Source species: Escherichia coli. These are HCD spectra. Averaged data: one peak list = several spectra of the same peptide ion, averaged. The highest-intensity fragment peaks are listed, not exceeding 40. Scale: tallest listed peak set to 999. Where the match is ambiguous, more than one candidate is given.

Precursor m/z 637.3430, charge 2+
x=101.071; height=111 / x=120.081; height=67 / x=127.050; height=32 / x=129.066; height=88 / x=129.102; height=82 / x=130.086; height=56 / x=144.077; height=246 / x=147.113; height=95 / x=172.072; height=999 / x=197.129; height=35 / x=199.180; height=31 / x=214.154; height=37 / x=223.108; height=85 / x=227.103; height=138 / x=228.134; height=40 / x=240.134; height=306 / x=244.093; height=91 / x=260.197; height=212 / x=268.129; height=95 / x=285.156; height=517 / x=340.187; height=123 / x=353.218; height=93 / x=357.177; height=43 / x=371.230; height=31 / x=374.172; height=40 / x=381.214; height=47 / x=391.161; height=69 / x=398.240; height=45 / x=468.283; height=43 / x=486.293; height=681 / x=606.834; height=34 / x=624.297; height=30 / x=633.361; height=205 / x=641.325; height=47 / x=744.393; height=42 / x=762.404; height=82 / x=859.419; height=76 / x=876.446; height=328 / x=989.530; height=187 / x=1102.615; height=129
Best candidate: [+43.0058]-QLLNEFPELK
Certainty: secure, 99%
Modified residues: carbamylation on the N-terminus | Share of listed intensity explained: 87% | Protein match: Fe/S biogenesis protein NfuA (nfuA, P63020) | Organism: Escherichia coli
Assignments: 172.072 b1; 486.293 y4; 285.156 b2; 876.446 y7; 144.077 a1; 260.197 y2; 633.361 y5; 989.530 y8; 227.103 int PE; 1102.615 y9; 340.187 int PEL; 101.071 imm Q; 147.113 y1; 268.129 b2-NH3; 244.093 int NE; 129.102 y1-H2O; 762.404 y6; 859.419 y7-NH3; 391.161 int NEF; 120.081 imm F; 130.086 y1-NH3; 641.325 b5; 381.214 b3-NH3; 398.240 b3; 468.283 y4-H2O; 357.177 int LNE; 744.393 y6-H2O; 374.172 int EFP; 228.134 int LN; 371.230 y3-H2O; 624.297 b5-NH3